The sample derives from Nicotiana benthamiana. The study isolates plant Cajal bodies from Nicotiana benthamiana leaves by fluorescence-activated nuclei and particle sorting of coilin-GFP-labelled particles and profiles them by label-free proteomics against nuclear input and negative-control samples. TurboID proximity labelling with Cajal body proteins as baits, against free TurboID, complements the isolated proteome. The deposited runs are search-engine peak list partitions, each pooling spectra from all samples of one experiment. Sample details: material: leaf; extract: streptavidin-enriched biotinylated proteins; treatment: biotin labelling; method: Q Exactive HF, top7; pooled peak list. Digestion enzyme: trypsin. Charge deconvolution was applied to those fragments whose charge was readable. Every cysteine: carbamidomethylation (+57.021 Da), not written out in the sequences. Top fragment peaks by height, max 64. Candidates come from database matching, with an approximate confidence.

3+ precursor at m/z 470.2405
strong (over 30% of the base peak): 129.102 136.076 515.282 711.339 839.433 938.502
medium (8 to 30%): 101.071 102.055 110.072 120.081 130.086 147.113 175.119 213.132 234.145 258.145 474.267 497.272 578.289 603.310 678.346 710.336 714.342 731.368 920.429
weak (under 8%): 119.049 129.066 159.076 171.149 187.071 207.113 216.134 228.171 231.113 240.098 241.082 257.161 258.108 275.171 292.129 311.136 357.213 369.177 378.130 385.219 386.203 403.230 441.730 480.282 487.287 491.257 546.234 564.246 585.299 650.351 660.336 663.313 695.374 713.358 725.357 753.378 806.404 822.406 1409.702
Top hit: KLDSAYQEAQQK, almost certain, 99%
Modified residues: none | Formula: C60H97N17O22 | Error: +0.2 ppm | Share of listed intensity explained: 57% | Cleavages seen: 8 of 11 | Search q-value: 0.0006 | Order not fixed by the main ion series: K1-D3, S4-A5
Labelled peaks:
  129.102 y1-18
  136.076 immonium Y
  515.282 b5
  603.310 y5
  714.342 y6-17
  474.267 y4
  147.113 y1
  678.346 b6
  101.071 immonium Q
  102.055 immonium E
  130.086 y1-17
  497.272 b5-18
  258.145 b5^2
  731.368 y6
  275.171 y2
  386.203 y3-17
  487.287 a5
  585.299 y5-18
  385.219 y3-18
  403.230 y3
  257.161 y2-18
  357.213 b3
  713.358 y6-18
  650.351 a6
  806.404 b7
  660.336 b6-18